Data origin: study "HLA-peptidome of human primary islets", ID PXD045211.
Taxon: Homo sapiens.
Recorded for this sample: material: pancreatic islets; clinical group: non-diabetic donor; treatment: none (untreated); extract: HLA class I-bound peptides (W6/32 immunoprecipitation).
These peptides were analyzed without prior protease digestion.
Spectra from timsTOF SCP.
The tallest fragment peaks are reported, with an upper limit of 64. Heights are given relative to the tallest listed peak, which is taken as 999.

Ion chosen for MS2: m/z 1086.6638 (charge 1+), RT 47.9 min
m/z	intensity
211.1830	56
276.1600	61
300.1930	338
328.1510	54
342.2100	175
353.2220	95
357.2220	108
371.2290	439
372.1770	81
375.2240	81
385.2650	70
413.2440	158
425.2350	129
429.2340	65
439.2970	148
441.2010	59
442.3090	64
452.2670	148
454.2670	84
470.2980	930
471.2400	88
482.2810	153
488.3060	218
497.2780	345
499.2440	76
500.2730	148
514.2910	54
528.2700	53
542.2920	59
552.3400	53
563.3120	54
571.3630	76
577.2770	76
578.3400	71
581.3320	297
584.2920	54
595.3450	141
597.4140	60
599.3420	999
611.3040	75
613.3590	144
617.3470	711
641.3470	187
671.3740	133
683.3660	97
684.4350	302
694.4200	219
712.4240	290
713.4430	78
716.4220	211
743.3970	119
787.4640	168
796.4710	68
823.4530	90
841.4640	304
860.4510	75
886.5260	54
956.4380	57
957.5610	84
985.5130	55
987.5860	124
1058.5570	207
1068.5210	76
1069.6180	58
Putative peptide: SLVAVELEKV
Reliability: highly likely
Close rivals: none close
PTMs: none
Monoisotopic mass: 1085.6332 Da
Matched intensity: 60%
Backbone bonds with an ion: 7 of 9
Marked peaks:
mz,ion
375.22,y3
488.31,y4
617.35,y5
716.42,y6
787.46,y7
886.53,y8
300.19,b3
371.23,b4
470.30,b5
599.34,b6
712.42,b7
841.46,b8
581.33,b6-H2O
694.42,b7-H2O
823.45,b8-H2O
442.31,a5
684.44,a7
1069.62,p-NH3
372.18,internal-ELE
413.24,internal-AVEL
471.24,internal-VELE
500.27,internal-ELEK